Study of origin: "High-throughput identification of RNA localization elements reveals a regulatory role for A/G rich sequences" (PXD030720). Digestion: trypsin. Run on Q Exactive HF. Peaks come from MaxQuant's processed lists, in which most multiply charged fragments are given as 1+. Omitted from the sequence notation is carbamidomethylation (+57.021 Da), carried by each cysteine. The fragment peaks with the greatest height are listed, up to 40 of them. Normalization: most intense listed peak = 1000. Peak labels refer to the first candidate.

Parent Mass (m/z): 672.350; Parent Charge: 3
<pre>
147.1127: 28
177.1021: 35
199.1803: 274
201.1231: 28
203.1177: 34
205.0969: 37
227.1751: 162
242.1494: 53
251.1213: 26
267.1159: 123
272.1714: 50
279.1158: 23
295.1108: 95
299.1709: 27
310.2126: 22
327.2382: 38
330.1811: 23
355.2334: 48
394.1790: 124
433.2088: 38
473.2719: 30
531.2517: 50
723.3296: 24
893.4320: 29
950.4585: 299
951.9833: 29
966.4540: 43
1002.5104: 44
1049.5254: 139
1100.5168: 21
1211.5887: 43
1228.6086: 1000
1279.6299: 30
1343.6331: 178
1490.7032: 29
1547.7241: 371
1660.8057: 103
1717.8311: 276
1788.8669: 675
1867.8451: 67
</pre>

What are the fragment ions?
y1 = 147.11 | internal-GF-CO = 177.10 | a2 = 199.18 | internal-GF = 205.10 | b2 = 227.18 | internal-LAG = 242.15 | internal-AGLG = 299.17 | a4 = 327.24 | b4 = 355.23 | internal-LGFD = 433.21 | y4 = 473.27 | y8 = 1002.51 | y10-NH3 = 1211.59 | y10 = 1228.61 | y11 = 1343.63 | y12 = 1490.70 | y13 = 1547.72 | y14 = 1660.81 | y15 = 1717.83 | y16 = 1788.87

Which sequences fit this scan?
* ILAGLGFDPEMQNRPTQK, 99%

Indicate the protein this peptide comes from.
ATP-binding cassette sub-family F member 1 (Abcf1, Q6P542), residues 426 to 443.

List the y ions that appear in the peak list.
y1, y4, y8, y10, y11, y12, y13, y14, y15 and y16.

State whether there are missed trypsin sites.
None.

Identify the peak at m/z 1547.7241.
Ion y13 is the peak at m/z 1547.7241: the last 13 residues (GFDPEMQNRPTQK), charge 1+.